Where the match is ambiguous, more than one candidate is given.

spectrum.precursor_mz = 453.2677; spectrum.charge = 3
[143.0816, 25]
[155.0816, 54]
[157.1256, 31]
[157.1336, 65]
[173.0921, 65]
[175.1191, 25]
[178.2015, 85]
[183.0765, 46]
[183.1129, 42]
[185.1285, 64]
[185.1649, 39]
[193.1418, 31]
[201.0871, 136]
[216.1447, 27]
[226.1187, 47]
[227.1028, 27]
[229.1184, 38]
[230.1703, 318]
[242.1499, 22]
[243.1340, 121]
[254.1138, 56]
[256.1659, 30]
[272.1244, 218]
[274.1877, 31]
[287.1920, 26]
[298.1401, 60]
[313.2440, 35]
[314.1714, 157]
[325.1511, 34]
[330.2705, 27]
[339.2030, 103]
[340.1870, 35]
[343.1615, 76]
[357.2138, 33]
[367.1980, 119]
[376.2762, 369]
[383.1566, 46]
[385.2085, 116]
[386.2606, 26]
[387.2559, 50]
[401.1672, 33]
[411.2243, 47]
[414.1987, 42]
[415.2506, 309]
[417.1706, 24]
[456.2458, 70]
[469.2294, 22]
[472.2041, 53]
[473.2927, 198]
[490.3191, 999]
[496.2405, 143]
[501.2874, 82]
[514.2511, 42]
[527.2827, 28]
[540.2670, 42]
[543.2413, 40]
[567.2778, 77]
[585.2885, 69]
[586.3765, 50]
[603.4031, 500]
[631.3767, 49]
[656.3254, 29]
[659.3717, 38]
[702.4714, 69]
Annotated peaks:
- 376.2762: y(1) +K[TMT6plex]
- 490.3191: y(2) +N
- 603.4031: y(3) +L
- 702.4714: y(4) +V
- 387.2559: y(5) 2+ +A
- 201.0871: b(2) +EA
- 272.1244: b(3) +A
- 385.2085: b(4) +L
- 514.2511: b(5) +E
- 585.2885: b(6) +A
- 656.3254: b(7) +A
- 473.2927: y(2)-NH3
- 586.3765: y(3)-NH3
- 183.0765: b(2)-H2O
- 254.1138: b(3)-H2O
- 367.1980: b(4)-H2O
- 496.2405: b(5)-H2O
- 567.2778: b(6)-H2O
- 173.0921: a(2)
- 357.2138: a(4)
- 143.0816: internal AA
- 157.1336: internal AL-CO
- 185.1285: internal AL
- 242.1499: internal AAV
- 243.1340: internal LE
- 256.1659: internal AAL
- 314.1714: internal ALE
- 230.1703: cleaved tag
Suggested sequence: EAALEAAVLNK[TMT6plex]
Probability correct: 99%
Also possible: none found
Modified residues: a TMT 6/10/11-plex tag on K11; Chemical formula: C57[13C]4H105N14[15N]O19; Monoisotopic mass: 1356.7816 Da; Neutral mass: 1356.781 Da; Order taken from the database: E1-A2

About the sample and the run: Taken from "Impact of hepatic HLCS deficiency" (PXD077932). Sample organism: Mus musculus. Conditions of this sample: run type: fraction series; material: liver; genotype: Hlcs floxed; time: 24 h fasted; tmt mix: eGFP-injected control and iCre-injected Hlcs liver knockout; fraction: 20. Proteolytic enzyme: trypsin. Acquired on Orbitrap Fusion Lumos with HCD.